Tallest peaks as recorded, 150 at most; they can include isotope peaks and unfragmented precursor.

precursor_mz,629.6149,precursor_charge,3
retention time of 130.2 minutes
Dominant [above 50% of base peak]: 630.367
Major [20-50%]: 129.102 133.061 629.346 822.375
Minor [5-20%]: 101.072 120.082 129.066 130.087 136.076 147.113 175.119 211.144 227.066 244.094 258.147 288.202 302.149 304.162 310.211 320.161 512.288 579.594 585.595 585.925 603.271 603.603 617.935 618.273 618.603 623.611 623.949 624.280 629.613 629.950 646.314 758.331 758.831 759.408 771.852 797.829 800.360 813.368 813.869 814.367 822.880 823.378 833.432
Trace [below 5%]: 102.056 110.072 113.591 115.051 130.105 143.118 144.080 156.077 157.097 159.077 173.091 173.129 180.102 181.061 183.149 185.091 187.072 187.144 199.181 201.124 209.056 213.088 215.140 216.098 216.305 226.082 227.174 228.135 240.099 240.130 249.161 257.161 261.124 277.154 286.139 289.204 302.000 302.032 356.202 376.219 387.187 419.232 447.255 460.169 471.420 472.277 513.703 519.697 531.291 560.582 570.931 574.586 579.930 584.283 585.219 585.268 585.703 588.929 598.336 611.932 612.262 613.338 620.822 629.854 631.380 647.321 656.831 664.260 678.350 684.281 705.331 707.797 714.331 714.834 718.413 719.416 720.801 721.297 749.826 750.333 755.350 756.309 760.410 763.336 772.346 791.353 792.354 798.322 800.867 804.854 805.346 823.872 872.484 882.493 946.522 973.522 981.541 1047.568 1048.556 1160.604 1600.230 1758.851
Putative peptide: DQTDDQVTIDSALATQK plus a calcium ion in place of two protons (+37.947 Da), site not determined 90%
Protein: Isocitrate dehydrogenase [NADP], mitochondrial (IDH2, P48735); Protein's organism: Homo sapiens
Fragment ions:
- 101.07: imm. Q
- 129.10: y(1)-H2O
- 130.09: y(1)-NH3
- 130.11: y(1)-H2O M+1
- 147.11: y(1)
- 180.10: y(3)-NH3^2
- 216.10: a(2)
- 226.08: b(2)-H2O
- 227.07: b(2)-NH3
- 244.09: b(2)
- 257.16: y(2)-H2O
- 258.15: y(2)-NH3
- 376.22: y(3)
- 387.19: internal-IDSA
- 447.26: y(4)
- 460.17: b(4)
- 623.61: prec-H2O^3
- 623.95: prec-H2O^3 M+1
- 624.28: prec-H2O^3 M+2
- 629.61: prec^3
- 629.95: prec^3 M+1
- 631.38: y(6)
- 705.33: y(13)-H2O^2
- 714.33: y(13)^2
- 714.83: y(13)^2 M+1
- 718.41: y(7)
- 719.42: y(7) M+1
- 763.34: y(14)-NH3^2
- 771.85: y(14)^2
- 813.37: y(15)-H2O^2
- 813.87: y(15)-H2O^2 M+1
- 814.37: y(15)-H2O^2 M+2
- 822.38: y(15)^2
- 822.88: y(15)^2 M+1
- 823.38: y(15)^2 M+2
- 833.43: y(8)
- 946.52: y(9)
- 1047.57: y(10)

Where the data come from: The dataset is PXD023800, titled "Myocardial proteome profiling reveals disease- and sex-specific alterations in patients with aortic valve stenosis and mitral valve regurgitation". Source organism: Homo sapiens. Sample conditions: run type: pooled QC; method: Q Exactive HF-X, label-free data-dependent acquisition, unfractionated. Protease: trypsin. The method of fragmentation was HCD.